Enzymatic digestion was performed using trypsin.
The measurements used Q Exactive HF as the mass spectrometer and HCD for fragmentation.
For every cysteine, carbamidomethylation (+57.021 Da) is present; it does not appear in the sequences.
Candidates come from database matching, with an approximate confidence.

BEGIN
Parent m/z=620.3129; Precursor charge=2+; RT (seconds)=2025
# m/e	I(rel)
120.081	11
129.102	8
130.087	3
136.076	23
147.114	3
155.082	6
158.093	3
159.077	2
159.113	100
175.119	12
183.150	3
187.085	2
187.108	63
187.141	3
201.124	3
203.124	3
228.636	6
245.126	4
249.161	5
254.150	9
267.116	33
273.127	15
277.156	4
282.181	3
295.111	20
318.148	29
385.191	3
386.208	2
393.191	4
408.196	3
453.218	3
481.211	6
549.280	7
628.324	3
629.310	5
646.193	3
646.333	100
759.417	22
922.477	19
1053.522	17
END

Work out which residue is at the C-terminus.
Arginine (R)

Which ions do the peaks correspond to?
175.119 y1 | 393.191 y3 | 549.280 y5 | 646.333 y6 | 759.417 y7 | 922.477 y8 | 1053.522 y9 | 187.108 b2 | 318.148 b3 | 481.211 b4 | 158.093 y1-NH3 | 245.126 y2-NH3 | 628.324 y6-H2O | 629.310 y6-NH3 | 159.113 a2 | 453.218 a4 | 155.082 int(PG) | 249.161 int(YL-CO) | 254.150 int(PGV) | 267.116 int(MY-CO) | 277.156 int(YL) | 295.111 int(MY) | 385.191 int(PGVM) | 408.196 int(MYL) | 136.076 Imm-Y

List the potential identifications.
SVMYLPGVMSR
Certainty: 99%
Could also be: none close